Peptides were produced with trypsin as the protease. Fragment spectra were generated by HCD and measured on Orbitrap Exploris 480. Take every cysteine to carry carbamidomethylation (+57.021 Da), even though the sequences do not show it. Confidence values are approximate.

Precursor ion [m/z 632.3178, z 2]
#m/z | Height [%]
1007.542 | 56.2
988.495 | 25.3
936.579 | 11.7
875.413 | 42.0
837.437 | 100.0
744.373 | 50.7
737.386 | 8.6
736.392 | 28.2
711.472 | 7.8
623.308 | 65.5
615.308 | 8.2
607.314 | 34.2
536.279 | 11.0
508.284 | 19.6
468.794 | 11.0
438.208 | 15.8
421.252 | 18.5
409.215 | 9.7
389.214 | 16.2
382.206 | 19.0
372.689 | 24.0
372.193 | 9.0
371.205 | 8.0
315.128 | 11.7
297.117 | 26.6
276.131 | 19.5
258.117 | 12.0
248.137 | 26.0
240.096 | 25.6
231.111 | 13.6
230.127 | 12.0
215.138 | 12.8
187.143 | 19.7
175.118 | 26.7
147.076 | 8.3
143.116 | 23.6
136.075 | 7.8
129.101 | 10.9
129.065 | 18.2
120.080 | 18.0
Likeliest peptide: QFIMHADFVR
Match confidence: 99%
Error: -1.6 ppm; Intensity explained: 47%; Bonds covered: 7 of 9; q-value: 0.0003; Stretches of unproven order: Q1-F2, F8-V9
Labelled peaks: 120.08 F immonium, 175.12 y1+, 248.14 a2+, 258.12 b2-H2O+, 276.13 b2+, 371.21 b3-H2O+, 372.19 b3-NH3+, 372.69 y6++, 389.21 b3+, 421.25 y3+, 438.21 y7++, 536.28 y4+, 607.31 y5+, 623.31 prec-H2O++, 744.37 y6+, 875.41 y7+, 988.50 y8+